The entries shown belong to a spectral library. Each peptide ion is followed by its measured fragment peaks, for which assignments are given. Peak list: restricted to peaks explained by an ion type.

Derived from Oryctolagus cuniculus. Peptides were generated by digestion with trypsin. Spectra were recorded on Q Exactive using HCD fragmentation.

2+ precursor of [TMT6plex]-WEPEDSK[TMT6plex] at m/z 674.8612
159.092; 18 = imm W
230.170; 999 = whole tag
376.275; 105 = y1+
388.254; 159 = a1+
416.249; 214 = b1+
463.307; 370 = y2+
517.296; 151 = a2+
545.291; 380 = b2+
578.334; 101 = y3+
665.856; 34 = p-H2O++
707.378; 34 = y4+
771.383; 37 = b4+
804.430; 448 = y5+
886.414; 125 = b5+
915.460; 38 = y6-H2O+
933.471; 105 = y6+
Match probability: 0.99

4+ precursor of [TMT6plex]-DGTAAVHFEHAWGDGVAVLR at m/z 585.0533
110.071; 999 = imm H
158.092; 59 = y1-NH3+
159.091; 432 = imm W
175.119; 201 = y1+
230.170; 62 = whole tag
285.135; 94 = int HF
458.308; 170 = y4+
503.263; 63 = b3+
514.770; 128 = b8++
574.302; 156 = b4+
579.293; 121 = b9++
579.794; 141 = b9++ iso1
614.398; 133 = y6+
645.338; 210 = b5+
744.407; 298 = b6+
786.445; 181 = y8+
881.465; 102 = b7+
Match probability: 0.99

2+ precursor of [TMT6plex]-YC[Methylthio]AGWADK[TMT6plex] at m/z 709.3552
230.170; 999 = whole tag
365.239; 110 = a1+
376.276; 421 = y1+
393.233; 201 = b1+
542.231; 133 = b2+
562.337; 206 = y3+
613.268; 98 = b3+
670.289; 126 = b4+
856.362; 109 = b5+
876.478; 85 = y6+
1042.425; 87 = b7+
Match probability: 0.99